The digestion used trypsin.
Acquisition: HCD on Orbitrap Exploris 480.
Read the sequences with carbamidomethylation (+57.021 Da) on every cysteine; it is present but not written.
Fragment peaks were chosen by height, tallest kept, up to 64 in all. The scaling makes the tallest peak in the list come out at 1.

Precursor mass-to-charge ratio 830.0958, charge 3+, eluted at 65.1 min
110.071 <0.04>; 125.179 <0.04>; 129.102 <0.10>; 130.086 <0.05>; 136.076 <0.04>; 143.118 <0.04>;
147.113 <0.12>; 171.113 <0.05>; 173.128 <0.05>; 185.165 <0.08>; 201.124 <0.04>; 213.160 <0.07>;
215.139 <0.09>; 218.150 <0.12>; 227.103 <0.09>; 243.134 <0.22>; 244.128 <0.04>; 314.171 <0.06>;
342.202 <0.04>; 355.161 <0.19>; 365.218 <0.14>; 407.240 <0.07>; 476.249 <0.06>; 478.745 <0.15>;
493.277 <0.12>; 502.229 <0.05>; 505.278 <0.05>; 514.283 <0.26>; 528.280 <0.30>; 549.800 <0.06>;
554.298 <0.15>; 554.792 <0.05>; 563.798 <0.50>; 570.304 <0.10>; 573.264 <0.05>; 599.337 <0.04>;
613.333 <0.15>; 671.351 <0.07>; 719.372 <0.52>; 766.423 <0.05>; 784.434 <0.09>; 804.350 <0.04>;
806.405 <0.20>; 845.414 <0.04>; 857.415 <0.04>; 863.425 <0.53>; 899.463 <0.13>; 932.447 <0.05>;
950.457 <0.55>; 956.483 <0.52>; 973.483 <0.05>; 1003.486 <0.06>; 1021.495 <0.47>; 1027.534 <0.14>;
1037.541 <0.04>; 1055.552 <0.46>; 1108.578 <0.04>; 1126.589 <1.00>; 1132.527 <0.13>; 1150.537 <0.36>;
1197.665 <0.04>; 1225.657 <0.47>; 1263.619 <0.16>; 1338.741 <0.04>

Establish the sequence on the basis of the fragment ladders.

Neutral precursor mass: 2487.266 Da, from m/z 830.0958 at charge 3+.

y ladder, read from the C-terminal end, beginning with water plus a proton (19.018):
y1 147.113: +128.095 = K
y2 218.150: +71.037 = A
y3 365.218: +147.068 = F
y4 493.277: +128.059 = Q
y6 719.372: +226.095 = perhaps E + P (order unknown)
y7 806.405: +87.033 = S
y8 863.425: +57.020 = G
y9 950.457: +87.032 = S
y10 1021.495: +71.038 = A
y11 1150.537: +129.042 = E
y12 1263.619: +113.082 = L/I
Remaining mass between the last y ion and MH+: 1224.65 = a gap (residues unknown)

b fragments, read from the N-terminus, starting with one proton (1.007):
b(n) 407.240: +406.233 = a gap (residues unknown)
b(n) 570.304: +163.064 = Y
b(n) 671.351: +101.047 = T
b(n) 784.434: +113.083 = L/I
b(n) 899.463: +115.029 = D
b(n) 956.483: +57.020 = G
b(n) 1055.552: +99.069 = V
b(n) 1126.589: +71.037 = A
b(n) 1225.657: +99.068 = V
b(n) 1338.741: +113.084 = L/I

Sequence with mass gaps: [gap 406.233]YTLDGVAVLEASGS[gap 226.095]QFAK. L stands for leucine or isoleucine, which have the same mass.

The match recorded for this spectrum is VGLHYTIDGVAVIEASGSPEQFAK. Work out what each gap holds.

406.233 Da is VGLH, whose residues add up to 406.233.
226.095 Da is PE, whose residues add up to 226.095.
Calculated mass 2487.265 Da; observed 2487.266 Da.

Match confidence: very strong, 99%
Fragment assignments: immonium H (110.071), a2 (129.102), y1-NH3 (130.086), immonium Y (136.076), internal-GL-CO (143.118), y1 (147.113), internal-GL (171.113), internal-VI-CO (185.165), y2-NH3 (201.124), internal-VI (213.160), internal-TI (215.139), y2 (218.150), internal-PE (227.103), internal-IE (243.134), internal-IEA (314.171), internal-VIE (342.202), internal-PEQ (355.161), y3 (365.218), b4 (407.240), y4-NH3 (476.249), b9++ (478.745), y4 (493.277), internal-PEQF (502.229), b10++ (528.280), b11-H2O++ (554.792), b11++ (563.798), b5 (570.304), internal-PEQFA (573.264), b12++ (613.333), b6 (671.351), y6 (719.372), b7-H2O (766.423), b7 (784.434), y7 (806.405), y8-H2O (845.414), y8 (863.425), b8 (899.463), y9-H2O (932.447), y9 (950.457), b9 (956.483), y10-H2O (1003.486), y10 (1021.495), b10-H2O (1037.541), b10 (1055.552), b11-H2O (1108.578), b11 (1126.589), y11-H2O (1132.527), y11 (1150.537), a12 (1197.665), b12 (1225.657), y12 (1263.619), b13 (1338.741)